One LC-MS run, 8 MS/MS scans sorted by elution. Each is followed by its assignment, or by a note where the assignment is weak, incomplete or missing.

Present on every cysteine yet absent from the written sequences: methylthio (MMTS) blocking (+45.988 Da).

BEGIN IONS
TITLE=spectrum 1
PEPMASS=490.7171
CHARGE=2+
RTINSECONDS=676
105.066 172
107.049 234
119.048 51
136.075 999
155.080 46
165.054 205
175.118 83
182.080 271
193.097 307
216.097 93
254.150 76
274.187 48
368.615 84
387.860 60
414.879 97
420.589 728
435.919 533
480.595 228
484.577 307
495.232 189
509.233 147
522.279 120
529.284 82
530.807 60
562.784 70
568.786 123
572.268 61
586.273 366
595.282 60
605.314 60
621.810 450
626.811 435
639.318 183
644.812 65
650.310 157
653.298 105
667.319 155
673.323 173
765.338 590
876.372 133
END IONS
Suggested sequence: SQDCQVVR - likely, 70%; anything else - long shot, 30%
Ions assigned: 175.118 = y_1, 274.187 = y_2, 650.310 = y_5, 765.338 = y_6, 216.097 = b_2, 876.372 = y_7-NH3

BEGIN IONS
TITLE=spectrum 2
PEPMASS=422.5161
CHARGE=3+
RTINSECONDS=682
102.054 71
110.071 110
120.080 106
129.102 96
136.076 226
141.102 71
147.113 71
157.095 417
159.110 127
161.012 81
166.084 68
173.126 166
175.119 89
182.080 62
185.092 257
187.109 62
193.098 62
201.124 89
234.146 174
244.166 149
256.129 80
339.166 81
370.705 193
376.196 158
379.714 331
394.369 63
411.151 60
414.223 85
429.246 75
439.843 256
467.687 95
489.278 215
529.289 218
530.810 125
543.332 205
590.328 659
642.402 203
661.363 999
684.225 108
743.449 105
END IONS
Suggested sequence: GSSVIHCDADSK isolated at M+1 - very likely, 85%; anything else - long shot, 15%
Modifications: only the fixed ones
Share of listed intensity explained: 11%
Ions assigned: 147.113 = y_1, 234.146 = y_2, 684.225 = y_6, 411.151 = y_7(2+), 467.687 = y_8(2+), 129.102 = y_1-H2O, 166.084 = y_3-H2O(2+), 110.071 = immonium H

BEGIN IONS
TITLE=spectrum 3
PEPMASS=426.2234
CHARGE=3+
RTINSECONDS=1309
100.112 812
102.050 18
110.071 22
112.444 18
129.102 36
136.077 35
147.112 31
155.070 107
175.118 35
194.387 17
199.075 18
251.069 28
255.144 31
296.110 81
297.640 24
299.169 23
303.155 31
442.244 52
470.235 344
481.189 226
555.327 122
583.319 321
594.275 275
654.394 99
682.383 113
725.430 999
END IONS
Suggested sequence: RPSEIVIGQCK isolated at M+1 - near certain, 99%
Modifications: only the fixed ones
Share of listed intensity explained: 45%
Ions assigned: 147.112 = y_1, 296.110 = y_2, 481.189 = y_4, 594.275 = y_5, 297.640 = y_5(2+), 470.235 = b_4, 583.319 = b_5, 682.383 = b_6, 129.102 = y_1-H2O, 442.244 = a_4, 555.327 = a_5, 654.394 = a_6, 299.169 = IGQ internal

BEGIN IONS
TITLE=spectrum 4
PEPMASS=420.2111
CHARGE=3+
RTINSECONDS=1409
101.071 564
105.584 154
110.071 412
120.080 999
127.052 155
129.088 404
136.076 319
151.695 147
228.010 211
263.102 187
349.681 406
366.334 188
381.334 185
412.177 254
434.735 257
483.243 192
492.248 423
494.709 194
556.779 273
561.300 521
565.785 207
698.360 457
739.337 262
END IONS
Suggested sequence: GAFDGLHTVEGR - very likely, 90%
Modifications: none
Precursor error: +1.0 ppm
Share of listed intensity explained: 66%
Ions assigned: 561.300 = y_5, 698.360 = y_6, 349.681 = y_6(2+), 434.735 = y_8(2+), 492.248 = y_9(2+), 565.785 = y_10(2+), 483.243 = y_9-H2O(2+), 556.779 = y_10-H2O(2+), 101.071 = a_2, 263.102 = FD internal, 110.071 = immonium H, 120.080 = immonium F

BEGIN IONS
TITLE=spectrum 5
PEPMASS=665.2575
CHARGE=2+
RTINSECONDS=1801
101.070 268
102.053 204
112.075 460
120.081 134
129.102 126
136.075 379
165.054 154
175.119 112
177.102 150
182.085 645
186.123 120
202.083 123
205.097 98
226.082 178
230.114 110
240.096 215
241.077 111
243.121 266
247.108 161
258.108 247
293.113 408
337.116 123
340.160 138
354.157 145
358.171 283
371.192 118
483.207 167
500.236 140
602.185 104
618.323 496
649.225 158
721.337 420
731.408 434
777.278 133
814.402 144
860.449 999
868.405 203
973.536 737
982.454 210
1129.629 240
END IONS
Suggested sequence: QEIECQNQEY - near certain, 99%
Modifications: only the fixed ones
Precursor error: -0.6 ppm
Share of listed intensity explained: 25%
Ions assigned: 258.108 = b_2, 371.192 = b_3, 500.236 = b_4, 649.225 = b_5, 777.278 = b_6, 293.113 = y_2-H2O, 240.096 = b_2-H2O, 483.207 = b_4-NH3, 101.070 = a_1, 230.114 = a_2, 102.053 = immonium E, 136.075 = immonium Y

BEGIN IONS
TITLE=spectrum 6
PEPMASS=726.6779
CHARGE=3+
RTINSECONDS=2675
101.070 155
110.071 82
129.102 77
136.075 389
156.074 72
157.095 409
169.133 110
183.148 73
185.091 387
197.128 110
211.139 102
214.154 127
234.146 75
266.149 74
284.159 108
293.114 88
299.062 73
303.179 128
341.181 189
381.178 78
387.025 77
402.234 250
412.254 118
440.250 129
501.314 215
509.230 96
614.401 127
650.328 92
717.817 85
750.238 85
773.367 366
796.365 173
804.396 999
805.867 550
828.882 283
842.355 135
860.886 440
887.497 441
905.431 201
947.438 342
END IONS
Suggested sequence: SPVGVQPILNEHTFCAGM(+15.99)SK isolated at M+1 - very likely, 85%; anything else - long shot, 15%
Modifications: oxidation on M18
Share of listed intensity explained: 38%
Ions assigned: 234.146 = y_2, 381.178 = y_3, 509.230 = y_5, 947.438 = y_17(2+), 185.091 = b_2, 284.159 = b_3, 341.181 = b_4, 440.250 = b_5, 129.102 = y_1-H2O, 842.355 = y_8-CH4SO, 796.365 = y_14-H2O(2+), 860.886 = y_15-NH3(2+), 266.149 = b_3-H2O, 157.095 = a_2, 412.254 = a_5, 101.070 = immonium Q, 110.071 = immonium H

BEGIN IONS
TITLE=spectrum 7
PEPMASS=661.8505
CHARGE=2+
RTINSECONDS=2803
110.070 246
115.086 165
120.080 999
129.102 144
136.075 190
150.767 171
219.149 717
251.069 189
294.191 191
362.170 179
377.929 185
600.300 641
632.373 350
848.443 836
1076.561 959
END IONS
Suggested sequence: FVDITDSSIGLR - very likely, 90%
Modifications: none
Precursor error: -1.0 ppm
Share of listed intensity explained: 66%
Ions assigned: 632.373 = y_6, 848.443 = y_8, 1076.561 = y_10, 362.170 = b_3, 219.149 = a_2, 120.080 = immonium F

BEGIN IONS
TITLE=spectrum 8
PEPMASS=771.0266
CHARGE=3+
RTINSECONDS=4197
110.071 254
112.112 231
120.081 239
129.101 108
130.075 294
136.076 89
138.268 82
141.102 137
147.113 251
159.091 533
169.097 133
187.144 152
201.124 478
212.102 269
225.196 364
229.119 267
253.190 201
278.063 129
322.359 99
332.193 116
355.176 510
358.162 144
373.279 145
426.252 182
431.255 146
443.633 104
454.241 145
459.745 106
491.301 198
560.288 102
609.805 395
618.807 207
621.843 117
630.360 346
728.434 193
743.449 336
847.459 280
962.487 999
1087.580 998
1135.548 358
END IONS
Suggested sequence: DIECQAESFPNWTLAQVGQK isolated at M+1 - very likely, 85%; anything else - long shot, 15%
Modifications: only the fixed ones
Share of listed intensity explained: 28%
Ions assigned: 147.113 = y_1, 332.193 = y_3, 431.255 = y_4, 630.360 = y_6, 743.449 = y_7, 229.119 = b_2, 358.162 = b_3, 129.101 = y_1-H2O, 201.124 = a_2, 120.081 = immonium F, 159.091 = immonium W

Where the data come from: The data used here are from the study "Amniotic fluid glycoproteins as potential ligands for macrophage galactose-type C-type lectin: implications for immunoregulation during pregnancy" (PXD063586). The sample originates from Homo sapiens. The study tests whether human amniotic fluid glycoproteins bind the macrophage galactose-type C-type lectin (MGL, CLEC10A), a possible immunoregulatory route during pregnancy. Amniotic fluid proteins were isolated by MGL pull-down and by the GalNAc-binding lectins WFL and VVL, and identified by LC-MS/MS. MGL-isolated proteins were also separated by gel into fractions. The sample: material: amniotic fluid. Digestion protease: trypsin. Measurements were performed with Orbitrap Exploris 480 as the instrument.